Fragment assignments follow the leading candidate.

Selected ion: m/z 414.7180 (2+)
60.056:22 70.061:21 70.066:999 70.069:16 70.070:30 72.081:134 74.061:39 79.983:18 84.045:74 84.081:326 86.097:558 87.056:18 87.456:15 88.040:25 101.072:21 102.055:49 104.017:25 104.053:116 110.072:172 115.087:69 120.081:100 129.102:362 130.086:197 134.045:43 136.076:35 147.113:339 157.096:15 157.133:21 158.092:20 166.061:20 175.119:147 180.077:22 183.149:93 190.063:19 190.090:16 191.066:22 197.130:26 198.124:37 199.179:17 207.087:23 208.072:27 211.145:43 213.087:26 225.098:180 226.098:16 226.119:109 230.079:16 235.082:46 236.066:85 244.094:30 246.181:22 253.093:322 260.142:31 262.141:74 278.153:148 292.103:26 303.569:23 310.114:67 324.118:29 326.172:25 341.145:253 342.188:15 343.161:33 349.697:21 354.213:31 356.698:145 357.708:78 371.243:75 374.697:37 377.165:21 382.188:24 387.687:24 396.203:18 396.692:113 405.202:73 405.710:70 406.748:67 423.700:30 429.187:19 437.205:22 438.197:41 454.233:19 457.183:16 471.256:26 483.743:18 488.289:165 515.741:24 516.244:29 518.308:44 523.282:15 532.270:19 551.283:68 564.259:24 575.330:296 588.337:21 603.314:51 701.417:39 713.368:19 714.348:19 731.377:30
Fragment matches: 70.07 = Imm-P, 84.05 = Imm-Q-NH3, 84.08 = Imm-K-NH3, 86.10 = Imm-L/I, 88.04 = Imm-D, 101.07 = Imm-Q, 104.05 = Imm-M, 129.10 = y1-H2O, 130.09 = y1-NH3, 147.11 = y1, 183.15 = internal PI-CO, 198.12 = a2, 211.15 = internal PI, 213.09 = internal DP, 226.12 = b2, 244.09 = internal QD, 260.14 = y2-H2O, 278.15 = y2, 324.12 = b3-NH3, 326.17 = internal DPI, 341.15 = b3, 405.71 = precursor-H2O++, 438.20 = b4, 454.23 = internal QDPI, 488.29 = y4, 551.28 = b5, 603.31 = y5, 713.37 = y6-H2O, 714.35 = y6-NH3, 731.38 = y6
Interpretation: PQDPIMK (secure, 99%)
Calculated monoisotopic mass: 827.4211 Da; Mass error: +0.4 ppm; Bonds covered: 6 of 6; Precursor neutral mass: 827.421 Da; Peptide ends: one end was not made by the enzyme

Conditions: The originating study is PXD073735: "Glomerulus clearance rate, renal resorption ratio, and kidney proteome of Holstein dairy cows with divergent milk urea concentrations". The sample originates from Bos taurus. Conditions of this sample: strain: German Holstein; material: kidney cortex and medulla; medium: total mixed ration, 15% crude protein. Peptides were produced with trypsin as the protease. The mass spectrometer used for acquisition was Q Exactive HF.